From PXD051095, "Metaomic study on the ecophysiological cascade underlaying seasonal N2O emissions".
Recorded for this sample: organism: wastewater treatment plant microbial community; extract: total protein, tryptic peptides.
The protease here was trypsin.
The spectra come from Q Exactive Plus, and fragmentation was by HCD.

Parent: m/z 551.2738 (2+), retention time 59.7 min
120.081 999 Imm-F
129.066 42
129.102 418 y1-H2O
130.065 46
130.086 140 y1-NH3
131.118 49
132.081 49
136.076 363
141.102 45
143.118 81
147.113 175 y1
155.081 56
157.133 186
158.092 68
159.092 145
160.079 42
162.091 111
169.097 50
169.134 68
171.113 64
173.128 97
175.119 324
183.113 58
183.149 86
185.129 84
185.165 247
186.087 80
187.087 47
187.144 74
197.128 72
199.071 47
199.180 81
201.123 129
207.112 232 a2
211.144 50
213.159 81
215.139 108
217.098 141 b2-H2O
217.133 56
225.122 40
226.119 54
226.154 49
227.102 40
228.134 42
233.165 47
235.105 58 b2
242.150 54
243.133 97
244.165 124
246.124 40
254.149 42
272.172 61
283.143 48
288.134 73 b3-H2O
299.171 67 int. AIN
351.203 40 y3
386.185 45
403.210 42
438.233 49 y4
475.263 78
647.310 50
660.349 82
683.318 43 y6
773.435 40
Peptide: FSAINMSGFK - 85%
Chemical formula: C50H76N12O14S | Calculated mass: 1100.5325 Da | Precursor error: +0.5 ppm | Intensity explained: 36% | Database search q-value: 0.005 | Source protein: Cold shock-like protein CspA (C8R28_1001111, A0A0S3AGH0) | Location: 31-40 | Termini: one end was not made by the enzyme | Order not shown by the fragments: F1-S2, A3-I4, N5-M6, G8-F9